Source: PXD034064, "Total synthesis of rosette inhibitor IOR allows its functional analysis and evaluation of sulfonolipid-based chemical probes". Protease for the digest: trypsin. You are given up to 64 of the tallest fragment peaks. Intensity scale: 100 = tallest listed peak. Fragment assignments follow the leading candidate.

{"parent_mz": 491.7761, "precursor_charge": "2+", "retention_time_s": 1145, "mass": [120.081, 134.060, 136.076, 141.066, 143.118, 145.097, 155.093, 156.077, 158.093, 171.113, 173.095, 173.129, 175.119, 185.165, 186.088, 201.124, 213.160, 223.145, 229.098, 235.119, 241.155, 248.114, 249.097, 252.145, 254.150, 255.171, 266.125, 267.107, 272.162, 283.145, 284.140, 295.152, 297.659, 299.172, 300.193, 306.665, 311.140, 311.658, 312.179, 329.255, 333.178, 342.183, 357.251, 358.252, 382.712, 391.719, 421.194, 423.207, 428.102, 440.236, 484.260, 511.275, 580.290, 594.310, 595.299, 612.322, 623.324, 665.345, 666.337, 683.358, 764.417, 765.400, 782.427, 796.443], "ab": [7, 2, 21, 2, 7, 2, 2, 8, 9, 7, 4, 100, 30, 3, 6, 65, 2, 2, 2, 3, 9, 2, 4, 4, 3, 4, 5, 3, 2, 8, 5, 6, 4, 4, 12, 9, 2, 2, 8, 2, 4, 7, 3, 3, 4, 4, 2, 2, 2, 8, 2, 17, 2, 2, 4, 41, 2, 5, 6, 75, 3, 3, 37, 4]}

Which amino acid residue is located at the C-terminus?
R = arginine.

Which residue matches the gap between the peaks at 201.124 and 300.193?
The spacing of 99.069 matches valine (V), whose residue mass is 99.068.

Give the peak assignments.
m/z 175.119: y1
m/z 312.179: y2
m/z 440.236: y3
m/z 511.275: y4
m/z 612.322: y5
m/z 306.665: y5(2+)
m/z 683.358: y6
m/z 342.183: y6(2+)
m/z 782.427: y7
m/z 391.719: y7(2+)
m/z 201.124: b2
m/z 300.193: b3
m/z 158.093: y1-NH3
m/z 295.152: y2-NH3
m/z 423.207: y3-NH3
m/z 594.310: y5-H2O
m/z 595.299: y5-NH3
m/z 297.659: y5-H2O(2+)
m/z 665.345: y6-H2O
m/z 666.337: y6-NH3
m/z 333.178: y6-H2O(2+)
m/z 764.417: y7-H2O
m/z 765.400: y7-NH3
m/z 382.712: y7-H2O(2+)
m/z 173.129: a2
m/z 143.118: int VA-CO
m/z 171.113: int VA
m/z 185.165: int LV-CO
m/z 213.160: int LV
m/z 254.150: int VAT-H2O
m/z 266.125: int QH
m/z 272.162: int VAT

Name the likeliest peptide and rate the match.
#1 SLVATAQHR [99%]

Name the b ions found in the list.
b2 and b3.

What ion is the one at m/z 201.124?
The ion observed at m/z 201.124 is b2. It represents the first 2 residues (SL), charge 1+.

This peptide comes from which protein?
Signal recognition particle subunit SRP72 (PTSG_00912, F2TXU8, Salpingoeca rosetta), residues 171 to 179.